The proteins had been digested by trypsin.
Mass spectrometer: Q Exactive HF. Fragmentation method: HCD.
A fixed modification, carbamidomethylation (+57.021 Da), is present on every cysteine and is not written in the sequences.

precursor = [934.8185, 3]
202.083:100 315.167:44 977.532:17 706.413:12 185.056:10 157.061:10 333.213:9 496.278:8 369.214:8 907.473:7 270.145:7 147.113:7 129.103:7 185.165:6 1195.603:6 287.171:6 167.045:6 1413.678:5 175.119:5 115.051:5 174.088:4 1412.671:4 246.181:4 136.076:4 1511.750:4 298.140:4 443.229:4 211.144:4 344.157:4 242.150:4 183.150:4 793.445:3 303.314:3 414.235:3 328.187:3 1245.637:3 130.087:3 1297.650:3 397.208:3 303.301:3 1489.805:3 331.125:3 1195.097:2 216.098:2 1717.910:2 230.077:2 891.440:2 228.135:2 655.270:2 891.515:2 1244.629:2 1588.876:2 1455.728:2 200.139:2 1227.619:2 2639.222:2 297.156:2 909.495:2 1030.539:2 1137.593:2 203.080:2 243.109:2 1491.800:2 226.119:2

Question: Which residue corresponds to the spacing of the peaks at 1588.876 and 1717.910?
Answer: Delta = 129.034; match: glutamate (E) (residue mass 129.043).

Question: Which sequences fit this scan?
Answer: SNLVDNTNQVEVLQRDPSSPLYSVK, probability 99%

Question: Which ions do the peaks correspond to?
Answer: y1-H2O = 129.10; y1-NH3 = 130.09; immonium Y = 136.08; y1 = 147.11; a2 = 174.09; int. PL-CO = 183.15; b2-NH3 = 185.06; int. NL-CO = 200.14; b2 = 202.08; int. PL = 211.14; int. NT = 216.10; int. NL = 228.14; int. DN = 230.08; int. LQ = 242.15; int. NQ = 243.11; y2 = 246.18; a3 = 287.17; b3-H2O = 297.16; b3-NH3 = 298.14; b3 = 315.17; int. LVD = 328.19; int. DNT = 331.13; y3 = 333.21; int. TNQ = 344.16; b4-NH3 = 397.21; b4 = 414.24; int. TNQV = 443.23; y4 = 496.28; y6 = 706.41; y7 = 793.45; y9 = 977.53; y20 2+ = 1137.59; y21 2+ = 1195.10; y21 2+ isotope = 1195.60; y22 2+ = 1244.63; y13 = 1489.81; y14 = 1588.88; y15 = 1717.91

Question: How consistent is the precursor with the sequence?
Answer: The error is +5.0 ppm relative to the theoretical m/z of 934.8138.

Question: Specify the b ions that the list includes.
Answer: b2, b3 and b4.